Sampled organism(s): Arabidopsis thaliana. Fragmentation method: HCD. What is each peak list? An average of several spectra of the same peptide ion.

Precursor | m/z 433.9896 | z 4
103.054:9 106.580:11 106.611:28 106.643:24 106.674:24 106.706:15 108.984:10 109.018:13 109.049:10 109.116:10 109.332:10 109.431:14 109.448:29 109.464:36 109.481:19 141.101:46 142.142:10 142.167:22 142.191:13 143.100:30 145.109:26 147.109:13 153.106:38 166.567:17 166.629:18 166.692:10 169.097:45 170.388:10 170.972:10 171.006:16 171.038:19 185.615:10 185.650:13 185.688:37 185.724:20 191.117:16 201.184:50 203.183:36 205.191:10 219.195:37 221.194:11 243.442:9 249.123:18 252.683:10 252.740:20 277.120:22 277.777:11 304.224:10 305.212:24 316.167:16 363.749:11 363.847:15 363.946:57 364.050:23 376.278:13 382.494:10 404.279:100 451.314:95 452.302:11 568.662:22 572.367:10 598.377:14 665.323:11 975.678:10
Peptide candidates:
1. (itraq8)-VPAFEDGDFK(itraq8), fairly high, 90%
Molecular formula: C66[13C]14H121N17[15N]2O23
Calculated mass: 1731.9293 Da
Matched intensity: 19%
Bond coverage: 4 of 9
Residues the ladder does not order: P2-A3, F4-D8
Ions assigned: 305.212 -> intact tag, 376.278 -> a1, 404.279 -> b1, 451.314 -> y1, 572.367 -> b3, 598.377 -> y2, 665.323 -> y9^2